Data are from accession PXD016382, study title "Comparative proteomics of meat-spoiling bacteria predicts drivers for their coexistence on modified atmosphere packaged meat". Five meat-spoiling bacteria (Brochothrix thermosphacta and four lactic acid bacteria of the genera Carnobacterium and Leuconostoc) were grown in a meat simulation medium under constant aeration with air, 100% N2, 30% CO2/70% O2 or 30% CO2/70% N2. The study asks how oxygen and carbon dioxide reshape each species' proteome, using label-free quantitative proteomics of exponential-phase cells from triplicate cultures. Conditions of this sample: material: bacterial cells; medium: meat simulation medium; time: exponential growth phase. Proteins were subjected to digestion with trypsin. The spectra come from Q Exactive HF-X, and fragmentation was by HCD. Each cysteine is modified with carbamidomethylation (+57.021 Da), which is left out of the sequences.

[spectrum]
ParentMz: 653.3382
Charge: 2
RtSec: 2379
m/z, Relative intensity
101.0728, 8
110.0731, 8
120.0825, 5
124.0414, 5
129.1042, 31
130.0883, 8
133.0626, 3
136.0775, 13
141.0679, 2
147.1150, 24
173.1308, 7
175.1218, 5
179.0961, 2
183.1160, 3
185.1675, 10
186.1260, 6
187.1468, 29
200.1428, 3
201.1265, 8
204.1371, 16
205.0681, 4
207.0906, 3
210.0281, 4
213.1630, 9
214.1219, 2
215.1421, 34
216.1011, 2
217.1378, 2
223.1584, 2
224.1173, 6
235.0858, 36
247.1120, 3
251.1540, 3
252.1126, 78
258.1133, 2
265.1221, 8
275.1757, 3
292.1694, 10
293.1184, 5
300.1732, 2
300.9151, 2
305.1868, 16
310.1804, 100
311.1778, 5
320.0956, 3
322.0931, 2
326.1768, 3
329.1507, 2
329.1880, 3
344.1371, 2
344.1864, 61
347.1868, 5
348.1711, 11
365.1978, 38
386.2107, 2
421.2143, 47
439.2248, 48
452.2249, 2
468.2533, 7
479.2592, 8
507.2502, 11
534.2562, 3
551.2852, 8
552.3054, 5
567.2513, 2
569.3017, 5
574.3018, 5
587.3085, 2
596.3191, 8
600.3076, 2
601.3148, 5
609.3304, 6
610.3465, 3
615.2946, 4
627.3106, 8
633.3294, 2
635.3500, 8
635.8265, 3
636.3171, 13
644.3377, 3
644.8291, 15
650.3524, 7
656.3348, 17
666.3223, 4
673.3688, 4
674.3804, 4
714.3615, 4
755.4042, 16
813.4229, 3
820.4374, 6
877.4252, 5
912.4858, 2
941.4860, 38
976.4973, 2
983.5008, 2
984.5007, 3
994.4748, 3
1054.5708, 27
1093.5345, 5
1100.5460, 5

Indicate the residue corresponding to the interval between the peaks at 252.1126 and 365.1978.
With a residue mass of 113.0841, leucine or isoleucine (L/I) matches the gap of 113.0852.

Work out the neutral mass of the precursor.
(m/z − 1.00728) × 2 = 1304.662 Da.

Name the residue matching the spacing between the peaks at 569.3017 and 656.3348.
Measured gap 87.0331 versus residue mass 87.0320: a match to serine (S).

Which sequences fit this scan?
1. NHLWVSTYTGK (0.90)

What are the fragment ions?
110.0731 = imm H | 129.1042 = y1-H2O | 130.0883 = y1-NH3 | 136.0775 = imm Y | 147.1150 = y1 | 186.1260 = y2-H2O | 204.1371 = y2 | 224.1173 = a2 | 235.0858 = b2-NH3 | 252.1126 = b2 | 305.1868 = y3 | 347.1868 = b3-H2O | 348.1711 = b3-NH3 | 365.1978 = b3 | 468.2533 = y4 | 534.2562 = b4-NH3 | 551.2852 = y5-H2O | 569.3017 = y5 | 587.3085 = y10-H2O 2+ | 596.3191 = y10 2+ | 633.3294 = b5-NH3 | 644.3377 = precursor-H2O 2+ | 644.8291 = precursor-NH3 2+ | 650.3524 = b5 | 656.3348 = y6 | 755.4042 = y7 | 941.4860 = y8 | 1054.5708 = y9
Likely interfering peptide: GM(ox)DYFVAEQAR (2+, m/z 651.80): 175.1218 = y1 | 205.0681 = b2 | 320.0956 = b3 | 574.3018 = y5 | 673.3688 = y6 | 820.4374 = y7